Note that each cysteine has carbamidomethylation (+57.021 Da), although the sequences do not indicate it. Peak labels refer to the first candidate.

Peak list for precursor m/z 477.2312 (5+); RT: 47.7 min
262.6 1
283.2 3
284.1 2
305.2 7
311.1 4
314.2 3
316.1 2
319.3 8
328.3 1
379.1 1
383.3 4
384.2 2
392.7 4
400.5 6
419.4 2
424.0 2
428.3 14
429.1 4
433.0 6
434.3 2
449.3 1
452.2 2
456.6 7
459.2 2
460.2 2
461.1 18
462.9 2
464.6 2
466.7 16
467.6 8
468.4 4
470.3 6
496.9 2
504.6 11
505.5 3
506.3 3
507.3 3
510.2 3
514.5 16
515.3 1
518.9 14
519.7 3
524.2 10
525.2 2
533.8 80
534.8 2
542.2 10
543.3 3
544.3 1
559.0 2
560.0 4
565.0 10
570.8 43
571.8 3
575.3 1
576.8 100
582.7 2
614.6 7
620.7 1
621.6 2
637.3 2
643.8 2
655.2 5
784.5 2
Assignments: 576.8 y(13)+++ | 533.8 y(12)+++ | 570.8 y(13)-H2O+++ | 466.7 y(6)++ | 504.6 y(11)+++ | 542.2 b(5)+ | 524.2 y(3)+ | 655.2 b(6)+ | 311.1 b(2)+ | 543.3 b(5)+ isotope | 283.2 a(2)+ | 525.2 y(3)+ isotope
Match: FYSGSLESILHDTDRHYWR (very strong, 99%)
Mods: none; Theoretical neutral mass: 2381.1189 Da; Mass error: +0.3 ppm; Bonds covered: 7 of 18; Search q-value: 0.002; Source protein: Ubiquitin-like domain-containing protein (Tb03.48O8.680, Q582T9); Measured neutral mass: 2381.120 Da; Order not shown by the fragments: F1-Y2, S3-S5, I9-T13, D14-H16, Y17-R19

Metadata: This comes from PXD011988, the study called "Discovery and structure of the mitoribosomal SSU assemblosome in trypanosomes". The sample was prepared from Trypanosoma brucei brucei TREU927. Affinity-purified small subunit assembly intermediate of the Trypanosoma brucei mitochondrial ribosome was analysed by LC-MS/MS to inventory mitoribosomal proteins and maturation factors. The inventory supported a cryo-EM structure. No comparison groups are designed. The proteins were cleaved with trypsin. Instrument for these spectra: LTQ Orbitrap Elite. Fragments were measured at unit resolution, so match them within 0.5 m/z.